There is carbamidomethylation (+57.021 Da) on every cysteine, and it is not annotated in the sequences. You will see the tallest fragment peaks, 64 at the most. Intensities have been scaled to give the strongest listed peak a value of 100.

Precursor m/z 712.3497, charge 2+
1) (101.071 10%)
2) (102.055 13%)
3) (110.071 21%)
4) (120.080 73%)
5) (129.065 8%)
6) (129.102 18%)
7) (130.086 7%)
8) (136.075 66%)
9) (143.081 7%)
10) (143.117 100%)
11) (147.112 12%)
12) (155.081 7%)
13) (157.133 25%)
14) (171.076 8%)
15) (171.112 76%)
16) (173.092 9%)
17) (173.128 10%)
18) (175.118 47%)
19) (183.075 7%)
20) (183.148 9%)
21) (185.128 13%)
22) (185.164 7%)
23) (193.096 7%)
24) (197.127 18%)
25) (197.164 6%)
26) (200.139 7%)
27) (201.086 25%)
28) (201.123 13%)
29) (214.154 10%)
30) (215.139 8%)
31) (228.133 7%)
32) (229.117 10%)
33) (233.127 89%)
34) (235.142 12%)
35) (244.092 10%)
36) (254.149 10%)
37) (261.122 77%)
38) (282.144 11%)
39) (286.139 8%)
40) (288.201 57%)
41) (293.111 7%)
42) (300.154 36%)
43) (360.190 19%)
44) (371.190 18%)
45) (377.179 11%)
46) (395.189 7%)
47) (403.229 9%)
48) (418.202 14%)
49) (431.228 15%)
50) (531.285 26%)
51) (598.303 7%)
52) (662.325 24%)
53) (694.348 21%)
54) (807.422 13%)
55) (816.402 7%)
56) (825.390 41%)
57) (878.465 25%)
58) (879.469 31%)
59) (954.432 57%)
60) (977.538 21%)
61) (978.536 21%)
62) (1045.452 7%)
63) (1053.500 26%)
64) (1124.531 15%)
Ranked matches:
  GIEAVEYMLNER [confident]
Backbone bonds with an ion: 9 of 11
Neutral mass: 1422.685 Da
Order taken from the database: G1-I2, N10-E11
Peak annotations: 102.055 is immonium E, 136.075 is immonium Y, 143.117 is a2+, 171.112 is b2+, 175.118 is y1+, 282.144 is b3-H2O+, 300.154 is b3+, 371.190 is b4+, 418.202 is y3+, 531.285 is y4+, 662.325 is y5+, 825.390 is y6+, 954.432 is y7+, 1053.500 is y8+, 1124.531 is y9+

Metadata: The peptides come from proteins digested with trypsin. Fragment spectra were generated by HCD and measured on Q Exactive.